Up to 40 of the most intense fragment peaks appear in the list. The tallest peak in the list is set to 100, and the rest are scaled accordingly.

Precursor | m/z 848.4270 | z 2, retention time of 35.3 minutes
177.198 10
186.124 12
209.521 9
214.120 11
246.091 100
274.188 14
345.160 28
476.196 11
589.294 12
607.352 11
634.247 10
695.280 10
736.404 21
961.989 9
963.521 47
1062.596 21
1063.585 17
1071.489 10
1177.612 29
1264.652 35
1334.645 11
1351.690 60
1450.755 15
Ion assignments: y2 = 274.188, y5 = 607.352, y6 = 736.404, y8 = 963.521, y9 = 1062.596, y10 = 1177.612, y11 = 1264.652, y12 = 1351.690, y13 = 1450.755, b2 = 246.091, b3 = 345.160, b6 = 634.247, y12-NH3 = 1334.645, b10-H2O = 1071.489, internal NV-CO = 186.124, internal NV = 214.120
Matches:
  MNVSSDVNIESFVVR, probability 99%
Modified residues: none
Formula: C72H118N20O25S
Theoretical neutral mass: 1694.8298 Da
Precursor mass error: +5.7 ppm
Cleavages seen: 9 of 14

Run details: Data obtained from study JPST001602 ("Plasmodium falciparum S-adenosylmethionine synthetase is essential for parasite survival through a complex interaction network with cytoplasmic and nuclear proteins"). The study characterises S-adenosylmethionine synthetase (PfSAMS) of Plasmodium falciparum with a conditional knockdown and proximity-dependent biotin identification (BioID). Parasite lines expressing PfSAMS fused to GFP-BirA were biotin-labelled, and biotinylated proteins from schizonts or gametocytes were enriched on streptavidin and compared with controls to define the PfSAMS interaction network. Recorded for this sample: organism: Plasmodium falciparum; strain: NF54; extract: streptavidin pull-down of biotinylated proteins; method: nanoLC-MS/MS Orbitrap Exploris 480 DDA positive mode. The enzyme used for digestion was trypsin. Tandem mass spectra were obtained by HCD.